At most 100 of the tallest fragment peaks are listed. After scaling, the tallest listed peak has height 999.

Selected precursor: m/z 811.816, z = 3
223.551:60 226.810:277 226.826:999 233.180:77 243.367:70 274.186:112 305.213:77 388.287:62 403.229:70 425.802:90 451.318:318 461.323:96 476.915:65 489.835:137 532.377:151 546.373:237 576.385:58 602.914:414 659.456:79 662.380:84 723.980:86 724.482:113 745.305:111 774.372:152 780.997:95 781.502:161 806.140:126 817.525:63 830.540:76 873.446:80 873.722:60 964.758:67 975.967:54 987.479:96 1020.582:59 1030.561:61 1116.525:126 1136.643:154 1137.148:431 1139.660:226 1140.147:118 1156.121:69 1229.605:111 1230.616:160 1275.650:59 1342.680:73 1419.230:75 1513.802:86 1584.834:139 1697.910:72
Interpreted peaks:
- 274.186: y2
- 305.213: intact tag
- 403.229: y3
- 425.802: b2^2+
- 461.323: b3^2+
- 489.835: b4^2+
- 546.373: b5^2+
- 602.914: b6^2+
- 659.456: b7^2+
- 723.980: b8^2+
- 724.482: b8^2+ isotope
- 774.372: y7
- 780.997: b9^2+
- 781.502: b9^2+ isotope
- 806.140: parent-NH3^3+
- 830.540: b10^2+
- 873.446: y8
- 987.479: y9
- 1116.525: y10
- 1229.605: y11
- 1230.616: y11 isotope
- 1342.680: y12
Putative peptide: [TMTpro]-K[TMTpro]IAGILLENVAQGDEVR [very high, 99%]
Modifications: a TMTpro tag on the N-terminus and a TMTpro tag on K1
Chemical formula: C95[13C]14H187N25[15N]4O32
Calculated monoisotopic mass: 2432.4248 Da
Share of listed intensity explained: 40%
Species: Bdellovibrio bacteriovorus
Precursor neutral mass: 2432.426 Da

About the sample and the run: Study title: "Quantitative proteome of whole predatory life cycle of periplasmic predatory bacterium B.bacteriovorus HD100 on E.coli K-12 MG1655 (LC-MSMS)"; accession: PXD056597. Source organism: Bdellovibrio bacteriovorus HD100. Experimental condition: strain: HD100 and K-12 MG1655; material: cell pellet; genotype: wild type; medium: Ca/HEPES buffer. The peptides result from digestion with trypsin. Which instrument? Orbitrap Fusion Lumos.